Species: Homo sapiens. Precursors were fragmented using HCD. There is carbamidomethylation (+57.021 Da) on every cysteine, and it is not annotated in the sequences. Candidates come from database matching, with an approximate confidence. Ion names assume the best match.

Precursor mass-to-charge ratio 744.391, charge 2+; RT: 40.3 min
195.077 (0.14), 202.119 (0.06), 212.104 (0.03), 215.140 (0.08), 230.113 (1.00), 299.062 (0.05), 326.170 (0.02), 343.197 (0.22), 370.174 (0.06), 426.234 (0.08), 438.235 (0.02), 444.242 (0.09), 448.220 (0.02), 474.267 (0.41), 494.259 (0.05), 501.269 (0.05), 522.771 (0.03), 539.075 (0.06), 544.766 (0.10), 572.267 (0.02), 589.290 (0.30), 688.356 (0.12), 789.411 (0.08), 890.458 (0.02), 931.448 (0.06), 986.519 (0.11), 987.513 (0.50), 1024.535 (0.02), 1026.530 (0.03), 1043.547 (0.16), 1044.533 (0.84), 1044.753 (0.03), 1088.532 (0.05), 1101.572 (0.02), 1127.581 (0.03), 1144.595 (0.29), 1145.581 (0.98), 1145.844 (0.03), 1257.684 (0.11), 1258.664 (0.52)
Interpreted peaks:
230.113: b2
1145.581: y11
1044.533: y10
1258.664: y12
987.513: y9
474.267: y4
589.290: y5
343.197: b3
688.356: y6
444.242: b4
789.411: y7
426.234: b4-H2O
215.140: IT internal
202.119: a2
494.259: y9(2+)
501.269: b5
212.104: b2-H2O
522.771: y10(2+)
1026.530: y10-H2O
890.458: y8
326.170: b3-NH3
572.267: y5-NH3
Peptide call: TQITGPTTVN(+0.98)GLER
Confidence: high
Modifications: deamidation on N10
Chemical formula: C62H106N18O24
Share of listed intensity explained: 80%
Backbone bonds with an ion: 9 of 13
Species: Homo sapiens
Neutral mass: 1486.767 Da